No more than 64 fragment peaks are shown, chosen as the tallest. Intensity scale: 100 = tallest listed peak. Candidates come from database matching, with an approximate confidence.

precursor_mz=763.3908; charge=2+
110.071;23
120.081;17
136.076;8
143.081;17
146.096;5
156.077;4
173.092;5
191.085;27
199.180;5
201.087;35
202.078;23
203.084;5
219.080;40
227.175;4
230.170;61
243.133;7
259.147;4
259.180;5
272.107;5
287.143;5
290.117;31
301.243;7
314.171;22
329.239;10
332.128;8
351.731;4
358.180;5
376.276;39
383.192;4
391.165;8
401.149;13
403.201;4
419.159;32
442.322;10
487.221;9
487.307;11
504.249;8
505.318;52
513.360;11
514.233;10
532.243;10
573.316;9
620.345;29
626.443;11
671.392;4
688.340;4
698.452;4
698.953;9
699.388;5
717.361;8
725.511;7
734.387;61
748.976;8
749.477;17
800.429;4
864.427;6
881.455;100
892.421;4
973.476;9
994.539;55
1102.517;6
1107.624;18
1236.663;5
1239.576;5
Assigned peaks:
ion	m/z
y5	881.455
y4	734.387
cleaved tag	230.170
y6	994.539
y2	505.318
b2	219.080
y1	376.276
AE internal	201.087
b4	419.159
b3	290.117
y3	620.345
a2	191.085
AEL internal	314.171
y7	1107.624
imm. F	120.081
b4-H2O	401.149
y2-H2O	487.307
b5	532.243
b5-H2O	514.233
y4-NH3	717.361
MAE internal	332.128
a5	504.249
a4	391.165
EL internal	243.133
y5-NH3	864.427
y8	1236.663
MA internal	203.084
AE-CO internal	173.092
LL-CO internal	199.180
b3-H2O	272.107
LL internal	227.175
Candidate: SMAELLFNDEK[TMT6plex] [99%]
Monoisotopic mass: 1524.7697 Da
Explained intensity: 74%
Cleavages seen: 9 of 10
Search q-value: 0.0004
Measured neutral mass: 1524.767 Da
Residues whose order the peaks leave open: S1-M2

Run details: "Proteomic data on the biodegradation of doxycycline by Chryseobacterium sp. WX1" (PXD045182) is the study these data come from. Source organism: Chryseobacterium sp. P567. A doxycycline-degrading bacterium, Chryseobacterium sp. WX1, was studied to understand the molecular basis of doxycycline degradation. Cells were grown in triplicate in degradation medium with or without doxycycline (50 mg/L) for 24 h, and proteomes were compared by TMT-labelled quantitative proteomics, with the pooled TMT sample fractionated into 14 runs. The sample: strain: WX1; material: cells; time: 24 h; medium: doxycycline degradation medium. Digest: trypsin. Spectra were acquired by HCD fragmentation; the instrument was Orbitrap Exploris 480.